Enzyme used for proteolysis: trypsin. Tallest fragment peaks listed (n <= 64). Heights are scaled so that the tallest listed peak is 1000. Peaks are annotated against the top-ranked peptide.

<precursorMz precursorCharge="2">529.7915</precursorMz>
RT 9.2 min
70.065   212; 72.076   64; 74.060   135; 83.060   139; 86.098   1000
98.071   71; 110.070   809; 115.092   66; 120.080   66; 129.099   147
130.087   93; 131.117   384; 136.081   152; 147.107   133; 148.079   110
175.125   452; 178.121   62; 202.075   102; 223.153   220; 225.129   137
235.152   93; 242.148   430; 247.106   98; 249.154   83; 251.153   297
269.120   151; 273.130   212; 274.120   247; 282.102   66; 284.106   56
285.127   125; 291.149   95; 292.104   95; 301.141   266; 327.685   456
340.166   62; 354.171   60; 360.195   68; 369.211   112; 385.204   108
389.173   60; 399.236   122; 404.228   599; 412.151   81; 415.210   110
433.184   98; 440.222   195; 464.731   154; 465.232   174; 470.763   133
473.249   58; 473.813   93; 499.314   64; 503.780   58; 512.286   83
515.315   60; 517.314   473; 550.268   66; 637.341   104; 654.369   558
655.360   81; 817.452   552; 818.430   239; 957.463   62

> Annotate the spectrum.
y1 175.125
y3 404.228
y4 517.314
y5 654.369
y5(2+) 327.685
y6 817.452
y7(2+) 473.249
b2 242.148
b5 655.360
y4-H2O 499.314
y7-NH3(2+) 464.731
b2-NH3 225.129
b5-H2O 637.341
HL-CO internal 223.153
HL internal 251.153
immonium T 74.060
immonium L/I 86.098
immonium H 110.070
y7-NH3(2+)+i 465.232

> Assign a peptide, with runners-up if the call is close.
LQYHLTQR (99%)